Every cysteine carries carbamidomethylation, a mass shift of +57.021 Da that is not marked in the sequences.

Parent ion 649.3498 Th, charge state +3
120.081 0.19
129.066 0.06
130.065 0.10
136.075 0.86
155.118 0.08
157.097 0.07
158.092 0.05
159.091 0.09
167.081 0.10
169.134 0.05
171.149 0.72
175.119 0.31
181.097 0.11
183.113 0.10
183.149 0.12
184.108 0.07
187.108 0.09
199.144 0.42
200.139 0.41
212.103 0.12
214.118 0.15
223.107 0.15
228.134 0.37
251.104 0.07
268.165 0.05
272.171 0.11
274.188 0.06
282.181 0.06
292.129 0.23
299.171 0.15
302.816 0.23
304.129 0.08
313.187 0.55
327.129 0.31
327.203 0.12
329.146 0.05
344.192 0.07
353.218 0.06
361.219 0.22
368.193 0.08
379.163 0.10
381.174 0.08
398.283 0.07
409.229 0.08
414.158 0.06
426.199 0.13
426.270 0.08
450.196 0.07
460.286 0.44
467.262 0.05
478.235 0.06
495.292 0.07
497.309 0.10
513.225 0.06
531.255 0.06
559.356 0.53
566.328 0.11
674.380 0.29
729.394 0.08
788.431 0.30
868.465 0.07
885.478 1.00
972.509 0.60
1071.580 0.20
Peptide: VVNIASYQVSPNDVVSVR (99%)
Formula: C85H140N24O28 | Matched intensity: 80% | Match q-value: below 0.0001
Peak assignments: y1+ at 175.119, y2+ at 274.188, y3+ at 361.219, y4+ at 460.286, y5+ at 559.356, y6+ at 674.380, y7+ at 788.431, y8+ at 885.478, y9+ at 972.509, y10+ at 1071.580, b2+ at 199.144, b3+ at 313.187, b4+ at 426.270, b5+ at 497.309, y1-NH3+ at 158.092, y3-NH3+ at 344.192, b6-H2O+ at 566.328, b7-H2O+ at 729.394, a2+ at 171.149, internal PN-CO at 184.108, internal VS at 187.108, internal NI-CO at 200.139, internal PN at 212.103, internal VN at 214.118, internal SY-CO at 223.107, internal NI at 228.134, internal SY at 251.104, internal YQ at 292.129, internal NIA at 299.171, internal PND at 327.129, internal VNI at 327.203, internal NDV at 329.146, internal SYQ at 379.163, internal SPND at 414.158, internal PNDV at 426.199, internal ASYQ at 450.196, Imm-Y at 136.075

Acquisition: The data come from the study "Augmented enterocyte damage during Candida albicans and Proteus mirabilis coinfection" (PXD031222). The study covers Candida albicans and Proteus mirabilis HI4320. Sample details: strain: HI4320; medium: KBM cell culture medium; treatment: none (unconditioned medium); time: 5 h. Cleavage enzyme: trypsin. Acquired on Q Exactive HF.